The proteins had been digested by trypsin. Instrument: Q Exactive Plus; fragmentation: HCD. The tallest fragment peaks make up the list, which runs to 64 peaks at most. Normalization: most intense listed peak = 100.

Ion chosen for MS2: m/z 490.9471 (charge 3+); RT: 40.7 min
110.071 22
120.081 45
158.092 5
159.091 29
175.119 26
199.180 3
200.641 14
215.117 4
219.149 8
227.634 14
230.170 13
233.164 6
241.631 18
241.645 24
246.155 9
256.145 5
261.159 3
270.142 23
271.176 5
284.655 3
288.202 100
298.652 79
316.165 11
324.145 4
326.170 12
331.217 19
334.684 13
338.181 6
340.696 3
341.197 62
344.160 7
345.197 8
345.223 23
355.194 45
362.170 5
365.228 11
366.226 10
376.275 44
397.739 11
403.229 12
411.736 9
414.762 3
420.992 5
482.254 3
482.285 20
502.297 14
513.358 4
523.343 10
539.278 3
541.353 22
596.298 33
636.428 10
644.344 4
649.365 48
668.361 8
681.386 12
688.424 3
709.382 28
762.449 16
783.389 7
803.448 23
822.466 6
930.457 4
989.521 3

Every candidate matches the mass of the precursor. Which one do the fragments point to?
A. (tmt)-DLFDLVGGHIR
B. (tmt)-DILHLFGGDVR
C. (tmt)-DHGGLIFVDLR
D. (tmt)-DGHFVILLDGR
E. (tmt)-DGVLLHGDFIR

Answer: C

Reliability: confident
Matched peaks: imm. H at 110.071; imm. F at 120.081; y1-NH3 at 158.092; y1 at 175.119; tag ion at 230.170; int. IF-CO at 233.164; b2²⁺ at 241.631; int. IF at 261.159; b3²⁺ at 270.142; y2-NH3 at 271.176; y2 at 288.202; b4²⁺ at 298.652; b1 at 345.197; b5²⁺ at 355.194; int. FVD at 362.170; y3 at 403.229; b6²⁺ at 411.736; b2 at 482.254; y4 at 502.297; b3 at 539.278; b4 at 596.298; y5 at 649.365; a5 at 681.386; b5 at 709.382; y6 at 762.449; b6 at 822.466